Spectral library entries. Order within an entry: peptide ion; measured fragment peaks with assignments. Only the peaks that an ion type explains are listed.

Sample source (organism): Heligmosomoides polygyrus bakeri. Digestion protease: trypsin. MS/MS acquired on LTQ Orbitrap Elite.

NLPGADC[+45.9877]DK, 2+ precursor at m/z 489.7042
147.1111 = 5 <y1+>
200.1389 = 100 <a2+>
226.1186 = 3 <internal PGA>
228.1340 = 14 <b2+>
244.1279 = 2 <y2-H2O+>
376.1409 = 61 <y7++>
411.1368 = 7 <y3+>
526.1646 = 4 <y4+>
597.1994 = 4 <y5+>
605.1700 = 12 <internal PGADC[+45.9877]D>
654.2230 = 18 <y6+>
733.2642 = 5 <y7-H2O+>
751.2746 = 86 <y7+>
Confidence in the match: 99%

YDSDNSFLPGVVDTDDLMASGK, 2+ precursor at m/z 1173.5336
136.0750 = 2 <Imm-Y>
279.0970 = 2 <b2+>
291.1662 = 5 <y3+>
317.1088 = 3 <internal SDN>
362.2017 = 5 <y4+>
366.1335 = 1 <b3+>
432.1375 = 2 <internal DSDN>
468.2450 = 1 <internal PGVVD>
481.1568 = 2 <b4+>
493.2446 = 4 <y5+>
595.1953 = 3 <b5+>
606.3305 = 3 <y6+>
682.2377 = 4 <b6+>
702.8393 = 4 <y14++>
721.3554 = 4 <y7+>
759.3787 = 2 <y15++>
811.2833 = 8 <b7-H2O+>
829.2993 = 7 <b7+>
836.3814 = 2 <y8+>
914.3880 = 3 <a8+>
925.3601 = 8 <b8-NH3+>
937.4314 = 6 <y9+>
942.3837 = 8 <b8+>
1052.4572 = 9 <y10+>
1151.5162 = 14 <y11+>
1164.5121 = 3 <precursor-H2O++>
1195.5206 = 2 <b11+>
1250.5903 = 3 <y12+>
1307.6118 = 6 <y13+>
1386.6560 = 4 <y14-H2O+>
1404.6665 = 100 <y14+>
1517.7499 = 11 <y15+>
1664.8212 = 4 <y16+>
Confidence in the match: 90%